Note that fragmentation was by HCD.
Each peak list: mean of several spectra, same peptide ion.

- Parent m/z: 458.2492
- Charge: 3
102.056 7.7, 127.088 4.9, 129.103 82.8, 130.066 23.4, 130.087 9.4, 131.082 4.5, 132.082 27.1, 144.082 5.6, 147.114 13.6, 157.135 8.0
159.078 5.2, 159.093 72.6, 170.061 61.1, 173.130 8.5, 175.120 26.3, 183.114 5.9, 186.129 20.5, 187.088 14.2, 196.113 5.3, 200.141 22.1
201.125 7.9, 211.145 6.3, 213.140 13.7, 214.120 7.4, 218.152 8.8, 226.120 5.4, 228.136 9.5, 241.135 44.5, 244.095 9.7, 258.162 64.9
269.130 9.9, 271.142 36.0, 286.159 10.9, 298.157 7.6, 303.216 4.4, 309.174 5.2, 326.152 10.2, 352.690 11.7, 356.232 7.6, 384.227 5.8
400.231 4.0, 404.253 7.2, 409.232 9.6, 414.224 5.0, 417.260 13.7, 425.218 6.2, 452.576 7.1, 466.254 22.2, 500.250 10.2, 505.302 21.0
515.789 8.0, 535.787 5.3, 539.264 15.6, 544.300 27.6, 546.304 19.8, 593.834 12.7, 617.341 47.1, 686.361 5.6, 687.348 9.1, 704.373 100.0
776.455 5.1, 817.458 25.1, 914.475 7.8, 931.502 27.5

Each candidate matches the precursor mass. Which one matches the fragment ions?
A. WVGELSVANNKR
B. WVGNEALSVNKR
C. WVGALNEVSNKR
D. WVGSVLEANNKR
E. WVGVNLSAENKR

Candidate E: WVGVNLSAENKR. The b and y ions that match come to 7 for A, 7 for B, 8 for C, 7 for D and 16 for E.

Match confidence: very strong
Marked peaks: imm(E) 102.056, internal SA-CO 131.082, internal SA 159.078, imm(W) 159.093, internal LS-CO 173.130, y1 175.120, internal LS-H2O 183.114, internal VN-CO 186.129, internal NL-CO 200.141, internal LS 201.125, internal VN 214.120, internal NL 228.136, internal EN 244.095, a2 258.162, internal GVN 271.142, b2 286.159, y2 303.216, y5++ 309.174, y6++ 352.690, internal GVNL 384.227, y3-NH3 400.231, y7++ 409.232, y3 417.260, parent-NH3+++ 452.576, y8++ 466.254, y9++ 515.789, y10-NH3++ 535.787, b5-NH3 539.264, y10++ 544.300, y4 546.304, y11++ 593.834, y5 617.341, y6-H2O 686.361, y6-NH3 687.348, y6 704.373, y7 817.458, y8-NH3 914.475, y8 931.502